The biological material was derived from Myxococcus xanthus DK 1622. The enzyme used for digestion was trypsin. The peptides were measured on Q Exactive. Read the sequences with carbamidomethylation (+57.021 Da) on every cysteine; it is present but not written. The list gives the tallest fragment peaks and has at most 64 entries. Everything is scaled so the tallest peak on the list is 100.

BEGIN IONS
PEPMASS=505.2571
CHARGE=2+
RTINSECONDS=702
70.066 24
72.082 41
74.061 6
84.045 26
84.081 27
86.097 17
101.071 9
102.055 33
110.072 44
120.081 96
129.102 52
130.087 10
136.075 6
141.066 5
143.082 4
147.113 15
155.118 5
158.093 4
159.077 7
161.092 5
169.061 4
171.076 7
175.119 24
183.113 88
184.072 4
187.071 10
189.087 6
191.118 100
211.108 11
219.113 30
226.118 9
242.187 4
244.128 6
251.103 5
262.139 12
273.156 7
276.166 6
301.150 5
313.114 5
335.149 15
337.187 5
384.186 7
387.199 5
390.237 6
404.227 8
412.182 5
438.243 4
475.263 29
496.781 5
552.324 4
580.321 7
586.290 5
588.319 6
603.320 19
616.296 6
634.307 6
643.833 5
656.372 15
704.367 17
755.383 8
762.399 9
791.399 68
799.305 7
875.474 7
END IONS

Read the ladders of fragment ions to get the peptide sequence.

The precursor, m/z 505.2571 with charge state 2+, has neutral mass 1008.500 Da.

The y series is read from the C-terminus and starts from water plus a proton (19.018):
y1 175.119: +156.101 = R
y2 276.166: +101.047 = T
y3 404.227: +128.061 = Q
y4 475.263: +71.036 = A
y5 603.320: +128.057 = Q
y6 704.367: +101.047 = T
y7 791.399: +87.032 = S
The last y ion falls 218.11 short of MH+, which corresponds to a gap (could be A + F, in either order)

Result: <gap 218.11>STQAQTR, incomplete where a mass is shown.

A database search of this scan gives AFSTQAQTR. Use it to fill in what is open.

Gap 218.11 -> AF (218.106)
Whole peptide: calculated 1008.499 Da, measured 1008.500.

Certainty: almost certain
Peak labels: 74.06 -> imm T, 84.05 -> imm Q-NH3, 101.07 -> imm Q, 120.08 -> imm F, 158.09 -> y1-NH3, 175.12 -> y1, 191.12 -> a2, 219.11 -> b2, 276.17 -> y2, 301.15 -> int(TQA), 387.20 -> y3-NH3, 404.23 -> y3, 475.26 -> y4, 586.29 -> y5-NH3, 603.32 -> y5, 704.37 -> y6, 791.40 -> y7